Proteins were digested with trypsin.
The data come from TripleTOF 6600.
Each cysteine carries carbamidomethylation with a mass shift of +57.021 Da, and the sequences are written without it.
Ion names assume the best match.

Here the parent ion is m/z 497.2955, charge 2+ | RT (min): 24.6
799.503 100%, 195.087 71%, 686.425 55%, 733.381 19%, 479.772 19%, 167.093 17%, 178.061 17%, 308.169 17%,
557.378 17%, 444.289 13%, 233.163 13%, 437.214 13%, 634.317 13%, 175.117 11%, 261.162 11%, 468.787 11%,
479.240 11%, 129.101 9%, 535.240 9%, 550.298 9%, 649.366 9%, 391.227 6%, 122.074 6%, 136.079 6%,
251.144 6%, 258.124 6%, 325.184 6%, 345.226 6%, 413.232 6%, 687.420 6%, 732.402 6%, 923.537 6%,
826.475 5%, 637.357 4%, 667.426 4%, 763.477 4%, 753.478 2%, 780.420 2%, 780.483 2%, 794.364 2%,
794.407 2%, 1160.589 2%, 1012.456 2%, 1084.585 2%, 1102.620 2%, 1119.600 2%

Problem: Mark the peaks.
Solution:
175.117  y1
345.226  y3
444.289  y4
557.378  y5
686.425  y6
799.503  y7
468.787  y8++
195.087  b2
308.169  b3
437.214  b4
550.298  b5
649.366  b6
325.184  b6++
167.093  a2

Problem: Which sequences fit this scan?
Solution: GHLELVGLR
Estimated probability: 0.99
Not ruled out: -

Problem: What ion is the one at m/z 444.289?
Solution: The peak at m/z 444.289 is y4: the last 4 residues (VGLR), charge 1+.